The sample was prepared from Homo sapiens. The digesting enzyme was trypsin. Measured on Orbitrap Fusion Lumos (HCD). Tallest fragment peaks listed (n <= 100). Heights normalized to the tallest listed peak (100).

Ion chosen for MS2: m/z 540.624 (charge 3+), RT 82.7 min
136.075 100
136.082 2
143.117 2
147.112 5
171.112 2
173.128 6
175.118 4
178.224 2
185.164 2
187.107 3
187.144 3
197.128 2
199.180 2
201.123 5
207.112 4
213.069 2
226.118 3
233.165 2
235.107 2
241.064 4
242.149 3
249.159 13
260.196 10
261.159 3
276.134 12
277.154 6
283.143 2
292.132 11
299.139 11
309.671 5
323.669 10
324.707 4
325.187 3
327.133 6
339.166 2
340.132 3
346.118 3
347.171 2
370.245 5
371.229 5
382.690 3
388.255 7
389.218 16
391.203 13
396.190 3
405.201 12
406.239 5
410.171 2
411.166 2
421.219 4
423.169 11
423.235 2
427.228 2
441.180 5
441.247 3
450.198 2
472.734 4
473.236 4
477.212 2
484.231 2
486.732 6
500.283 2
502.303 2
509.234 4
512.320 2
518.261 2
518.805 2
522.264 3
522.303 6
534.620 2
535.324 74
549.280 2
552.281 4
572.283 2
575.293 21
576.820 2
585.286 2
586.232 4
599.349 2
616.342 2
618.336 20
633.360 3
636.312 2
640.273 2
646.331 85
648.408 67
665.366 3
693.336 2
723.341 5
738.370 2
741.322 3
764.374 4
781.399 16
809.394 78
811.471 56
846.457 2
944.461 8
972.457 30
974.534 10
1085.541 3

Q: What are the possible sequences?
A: TRYPGAYYIFQIK
Probability correct: 99%
Next best: n/a

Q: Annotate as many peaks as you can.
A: immonium Y 136.075, b6 646.331, b7 809.394, y4 535.324, y5 648.408, y6 811.471, b8 972.457, b5 575.293, a6 618.336, a7 781.399, int. IFQ 389.218, int. YI-CO 249.159, b7²⁺ 405.201, int. FQ 276.134, int. YY-CO 299.139, b6²⁺ 323.669, y2 260.196, y7 974.534, a8 944.461, y3 388.255, b8²⁺ 486.732, int. YY 327.133, int. YI 277.154, y3-NH3 371.229, y6²⁺ 406.239, y1 147.112, y3-H2O 370.245, int. YIFQ 552.281, b3 421.219, y5²⁺ 324.707, int. AY-CO 207.112, int. IF 261.159, int. PGA 226.118, int. QI 242.149, b9 1085.541, precursor-H2O³⁺ 534.620, int. IF-CO 233.165, int. AY 235.107, int. IFQI 502.303